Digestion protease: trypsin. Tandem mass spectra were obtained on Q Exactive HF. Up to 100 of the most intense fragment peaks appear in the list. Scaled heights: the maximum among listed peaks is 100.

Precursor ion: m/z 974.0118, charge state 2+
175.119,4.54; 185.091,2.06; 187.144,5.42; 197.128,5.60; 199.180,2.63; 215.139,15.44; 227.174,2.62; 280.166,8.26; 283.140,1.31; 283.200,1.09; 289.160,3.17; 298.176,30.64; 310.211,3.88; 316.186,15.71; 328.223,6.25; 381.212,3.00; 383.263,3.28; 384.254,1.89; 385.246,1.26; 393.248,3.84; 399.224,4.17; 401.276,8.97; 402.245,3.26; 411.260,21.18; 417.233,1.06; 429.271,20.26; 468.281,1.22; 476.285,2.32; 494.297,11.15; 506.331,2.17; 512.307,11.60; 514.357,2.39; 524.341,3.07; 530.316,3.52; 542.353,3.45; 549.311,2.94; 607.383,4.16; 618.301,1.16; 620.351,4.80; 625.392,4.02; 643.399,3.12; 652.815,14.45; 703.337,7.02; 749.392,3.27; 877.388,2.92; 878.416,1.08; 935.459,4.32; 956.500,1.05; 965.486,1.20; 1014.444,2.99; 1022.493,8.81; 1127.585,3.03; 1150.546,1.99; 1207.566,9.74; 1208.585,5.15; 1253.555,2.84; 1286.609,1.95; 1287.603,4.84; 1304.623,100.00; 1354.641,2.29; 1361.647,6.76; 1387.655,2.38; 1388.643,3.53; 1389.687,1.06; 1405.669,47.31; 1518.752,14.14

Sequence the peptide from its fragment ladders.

The precursor sits at m/z 974.0118 with charge 2+, so the neutral mass is 1946.009 Da.

y series (read from the C-terminus; start 19.018, water plus a proton):
y1 175.119: +156.101 = R
y2 289.160: +114.041 = N
y3 402.245: +113.085 = L/I
y4 549.311: +147.066 = F
y5 620.351: +71.040 = A
y6 749.392: +129.041 = E
y? 935.459: +186.067 = tentatively W, or A + D, or E + G, order unknown
y? 1022.493: +87.034 = S
y? 1150.546: +128.053 = Q
y? 1207.566: +57.020 = G
y? 1304.623: +97.057 = P
y? 1405.669: +101.046 = T
y? 1518.752: +113.083 = L/I
Remainder from the last y ion to MH+: 428.26 = an unresolved gap

The b series is read from the N-terminus and starts from a proton (1.007):
b2 215.139: +214.132 = tentatively L/I + T, order unknown
b3 316.186: +101.047 = T
b4 429.271: +113.085 = L/I
b5 542.353: +113.082 = L/I
b6 643.399: +101.046 = T

That gives [214.132]TLLTPGQS[186.067]EAFLNR; these steps do not settle the rest. Read L as L or I.

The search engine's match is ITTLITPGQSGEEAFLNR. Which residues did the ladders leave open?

214.132 = IT (calculated 214.132)
186.067 = GE (calculated 186.064)
Whole peptide: calculated 1946.011 Da, measured 1946.009.

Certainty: very high
Fragment matches:
  175.119 y1
  187.144 a2
  197.128 b2-H2O
  199.180 int(LI-CO)
  215.139 b2
  227.174 int(LI)
  283.140 int(PGQ)
  289.160 y2
  298.176 b3-H2O
  310.211 int(TLI-H2O)
  316.186 b3
  328.223 int(TLI)
  401.276 a4
  402.245 y3
  411.260 b4-H2O
  429.271 b4
  514.357 a5
  524.341 b5-H2O
  542.353 b5
  549.311 y4
  620.351 y5
  625.392 b6-H2O
  643.399 b6
  652.815 y12++
  703.337 y13++
  749.392 y6
  935.459 y8
  1022.493 y9
  1150.546 y10
  1207.566 y11
  1286.609 y12-H2O
  1287.603 y12-NH3
  1304.623 y12
  1387.655 y13-H2O
  1388.643 y13-NH3
  1405.669 y13
  1518.752 y14